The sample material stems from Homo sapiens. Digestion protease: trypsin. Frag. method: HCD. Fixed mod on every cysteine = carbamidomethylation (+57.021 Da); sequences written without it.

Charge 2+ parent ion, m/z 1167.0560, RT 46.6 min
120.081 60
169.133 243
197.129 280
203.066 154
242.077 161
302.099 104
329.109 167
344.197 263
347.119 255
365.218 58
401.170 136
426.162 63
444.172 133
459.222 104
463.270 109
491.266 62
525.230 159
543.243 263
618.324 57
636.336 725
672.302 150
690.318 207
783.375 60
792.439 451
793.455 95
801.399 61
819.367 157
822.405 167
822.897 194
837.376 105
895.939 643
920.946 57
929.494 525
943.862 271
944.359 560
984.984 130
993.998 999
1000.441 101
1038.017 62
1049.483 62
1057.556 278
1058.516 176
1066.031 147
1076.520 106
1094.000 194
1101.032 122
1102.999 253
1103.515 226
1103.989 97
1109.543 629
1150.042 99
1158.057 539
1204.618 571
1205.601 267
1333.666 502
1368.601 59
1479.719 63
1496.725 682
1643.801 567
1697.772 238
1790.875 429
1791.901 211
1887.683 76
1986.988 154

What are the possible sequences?
DSGSPVFFYEFQHRPSSFAK (near certain)

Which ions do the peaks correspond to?
994.00 → y16++
636.34 → y6+
1496.73 → y12+
895.94 → y14++
1109.54 → y19++
1204.62 → y10+
1643.80 → y13+
1158.06 → precursor-H2O++
929.49 → y8+
1333.67 → y11+
792.44 → y7+
1790.88 → y14+
197.13 → internal PV
1057.56 → y9+
543.24 → b6+
344.20 → internal PVF
347.12 → b4+
169.13 → internal PV-CO
1697.77 → b14+
690.32 → b7+
1094.00 → b19++
329.11 → b4-H2O+
822.41 → y13++
242.08 → b3-H2O+
525.23 → b6-H2O+
819.37 → b8-H2O+
1986.99 → y16+
203.07 → b2+
672.30 → b7-H2O+
1066.03 → y18++
444.17 → b5+
984.98 → y16-H2O++
1101.03 → y19-NH3++
837.38 → b8+
1000.44 → b9+
1479.72 → y12-NH3+
426.16 → b5-H2O+
1049.48 → b18-H2O++
491.27 → internal PVFF
120.08 → immonium F
783.38 → internal PVFFYE
365.22 → y3+
618.32 → y6-H2O+

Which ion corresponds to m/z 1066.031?
The peak at m/z 1066.031 is assigned to y18++, which represents the last 18 residues (GSPVFFYEFQHRPSSFAK), charge 2+.

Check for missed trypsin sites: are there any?
None.

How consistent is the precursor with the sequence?
The m/z calculates to 1167.0529, so the error is +2.6 ppm.